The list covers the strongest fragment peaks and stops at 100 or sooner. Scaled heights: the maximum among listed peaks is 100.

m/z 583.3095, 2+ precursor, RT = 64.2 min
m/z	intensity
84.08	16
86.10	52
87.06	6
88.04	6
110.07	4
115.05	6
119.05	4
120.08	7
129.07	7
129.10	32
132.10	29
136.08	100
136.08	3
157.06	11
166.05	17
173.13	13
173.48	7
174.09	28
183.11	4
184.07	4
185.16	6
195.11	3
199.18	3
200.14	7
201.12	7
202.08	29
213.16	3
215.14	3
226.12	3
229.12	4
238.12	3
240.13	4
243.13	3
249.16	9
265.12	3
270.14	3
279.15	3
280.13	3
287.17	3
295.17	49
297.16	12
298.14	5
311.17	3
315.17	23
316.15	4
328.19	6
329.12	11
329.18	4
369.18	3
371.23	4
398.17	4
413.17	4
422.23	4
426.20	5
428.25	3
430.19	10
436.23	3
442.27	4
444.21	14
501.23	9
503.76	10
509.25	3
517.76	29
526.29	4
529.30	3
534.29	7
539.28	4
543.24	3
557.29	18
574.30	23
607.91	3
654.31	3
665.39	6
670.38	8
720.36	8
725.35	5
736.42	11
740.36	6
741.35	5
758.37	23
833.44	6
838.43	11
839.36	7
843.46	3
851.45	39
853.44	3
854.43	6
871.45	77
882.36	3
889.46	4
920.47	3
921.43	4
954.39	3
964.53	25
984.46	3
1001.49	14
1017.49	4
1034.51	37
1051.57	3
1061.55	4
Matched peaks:
84.08  imm(K-NH3)
86.10  imm(L/I)
87.06  a1
88.04  imm(D)
132.10  y1
136.08  imm(Y)
173.13  int(SL-CO)
174.09  a2
183.11  int(SL-H2O)
184.07  b2-H2O
200.14  int(AK)
201.12  int(SL)
202.08  b2
215.14  int(EI-CO)
229.12  int(LD)
243.13  int(EI)
287.17  a3
295.17  y2
297.16  b3-H2O
298.14  b3-NH3
311.17  int(AKE-H2O)
315.17  b3
316.15  int(SLD)
329.18  int(AKE)
371.23  int(KEI)
413.17  b4-NH3
428.25  int(LDAK)
430.19  b4
436.23  b8²⁺
442.27  int(AKEI)
444.21  int(DAKE)
501.23  b5
509.25  b9-NH3²⁺
517.76  b9²⁺
526.29  y9²⁺
534.29  int(KEIY)
574.30  p-H2O²⁺
665.39  y5
736.42  y6
740.36  b7-H2O
741.35  b7-NH3
758.37  b7
833.44  y7-H2O
843.46  a8
851.45  y7
853.44  b8-H2O
854.43  b8-NH3
871.45  b8
964.53  y8
1017.49  b9-NH3
1034.51  b9
1051.57  y9
Peptide matches:
1. NSLDAKEIYL (confidence 99%)
Modified residues: none; Molecular formula: C52H84N12O18; Calculated monoisotopic mass: 1164.6027 Da; Mass error: +1.5 ppm; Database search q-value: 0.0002; Organism: Homo sapiens; Residues whose order the peaks leave open: K6-E7

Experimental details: In terms of species, the sample is from Homo sapiens. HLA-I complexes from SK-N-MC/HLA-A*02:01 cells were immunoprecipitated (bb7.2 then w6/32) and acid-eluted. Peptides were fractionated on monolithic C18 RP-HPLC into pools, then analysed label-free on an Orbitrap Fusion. The sample: run type: fraction series; strain: SK-N-MC expressing HLA-A*02:01; material: cells; health: Ewing sarcoma; treatment: interferon gamma; dose: 100 IU/mL; time: 24 h; extract: HLA class I peptides (bb7.2 immunoprecipitation); fraction: 1. No protease digestion was performed before the peptides were measured. MS/MS on Orbitrap Fusion, fragmentation by HCD.